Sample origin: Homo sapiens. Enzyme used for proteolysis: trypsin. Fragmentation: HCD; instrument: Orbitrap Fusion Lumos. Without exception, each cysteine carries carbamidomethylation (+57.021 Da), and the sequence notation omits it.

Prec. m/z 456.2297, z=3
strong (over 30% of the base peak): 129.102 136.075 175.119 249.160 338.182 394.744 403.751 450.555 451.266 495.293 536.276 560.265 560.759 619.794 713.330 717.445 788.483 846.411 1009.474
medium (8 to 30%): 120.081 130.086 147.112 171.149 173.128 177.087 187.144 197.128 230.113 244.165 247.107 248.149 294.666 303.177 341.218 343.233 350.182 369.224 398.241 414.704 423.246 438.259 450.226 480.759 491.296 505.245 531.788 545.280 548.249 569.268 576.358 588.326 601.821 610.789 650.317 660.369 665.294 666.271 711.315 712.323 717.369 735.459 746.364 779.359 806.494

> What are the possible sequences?
KTQYEEHIYR - confident, 99%

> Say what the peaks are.
Y immonium = 136.075, y1 = 175.119, y4(2+) = 294.666, y2 = 338.182, y5-18(2+) = 350.182, y6-18(2+) = 414.704, parent-18(3+) = 450.226, parent-17(3+) = 450.555, y3 = 451.266, y7(2+) = 505.245, y8-18(2+) = 560.265, y8-17(2+) = 560.759, y8(2+) = 569.268, y4 = 588.326, y9-18(2+) = 610.789, y9(2+) = 619.794, b5 = 650.317, y5 = 717.369, b6 = 779.359, y6 = 846.411, y7 = 1009.474

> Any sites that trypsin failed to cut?
1 missed: after K1.

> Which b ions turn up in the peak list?
b5 and b6.

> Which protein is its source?
Paired amphipathic helix protein Sin3a (SIN3A, Q96ST3), residues 602 to 611.